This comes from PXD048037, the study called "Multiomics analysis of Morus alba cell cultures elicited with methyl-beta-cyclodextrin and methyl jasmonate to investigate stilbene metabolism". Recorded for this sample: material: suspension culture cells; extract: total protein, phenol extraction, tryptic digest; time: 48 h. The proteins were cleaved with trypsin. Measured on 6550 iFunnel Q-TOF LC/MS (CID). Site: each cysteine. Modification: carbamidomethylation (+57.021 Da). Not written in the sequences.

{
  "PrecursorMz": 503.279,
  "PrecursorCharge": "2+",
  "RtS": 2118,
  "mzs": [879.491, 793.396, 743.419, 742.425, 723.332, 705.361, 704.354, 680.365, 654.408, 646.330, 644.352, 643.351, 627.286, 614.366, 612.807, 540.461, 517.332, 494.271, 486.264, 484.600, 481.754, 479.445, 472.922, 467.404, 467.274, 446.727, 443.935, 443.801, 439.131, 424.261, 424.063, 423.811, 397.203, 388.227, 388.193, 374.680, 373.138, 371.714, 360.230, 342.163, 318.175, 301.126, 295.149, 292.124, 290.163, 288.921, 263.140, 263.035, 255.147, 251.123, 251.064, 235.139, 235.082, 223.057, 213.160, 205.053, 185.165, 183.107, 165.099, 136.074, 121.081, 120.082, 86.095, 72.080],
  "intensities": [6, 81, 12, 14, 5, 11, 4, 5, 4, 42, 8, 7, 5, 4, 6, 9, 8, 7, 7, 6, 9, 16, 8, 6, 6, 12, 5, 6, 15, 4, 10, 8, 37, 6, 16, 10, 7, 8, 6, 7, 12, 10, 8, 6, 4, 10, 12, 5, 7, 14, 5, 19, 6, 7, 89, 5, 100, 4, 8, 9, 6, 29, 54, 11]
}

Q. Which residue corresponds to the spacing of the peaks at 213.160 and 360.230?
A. The observed gap, 147.070, agrees with the residue mass of phenylalanine (F), 147.068.

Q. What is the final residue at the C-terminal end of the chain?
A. Arginine (R).

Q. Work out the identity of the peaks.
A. y3 +VNR = 388.23, y6 +GSN = 646.33, y7 +F = 793.40, y7(2+) = 397.20, b2 +LV = 213.16, b3 +F = 360.23, y7-H2O(2+) = 388.19, b5-H2O = 486.26, a2 = 185.17, precursor-H2O(2+) = 494.27, imm(V) = 72.08, imm(L/I) = 86.10, imm(F) = 120.08

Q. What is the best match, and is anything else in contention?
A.
- LVFGSNVNR - highly likely

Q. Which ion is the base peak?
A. It is a2 at m/z 185.165: the first 2 residues (LV), charge 1+, minus CO.

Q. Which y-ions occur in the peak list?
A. y3, y6 and y7.

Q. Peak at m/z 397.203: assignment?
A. The peak at m/z 397.203 is the ion y7(2+), which here means the last 7 residues (FGSNVNR), charge 2+.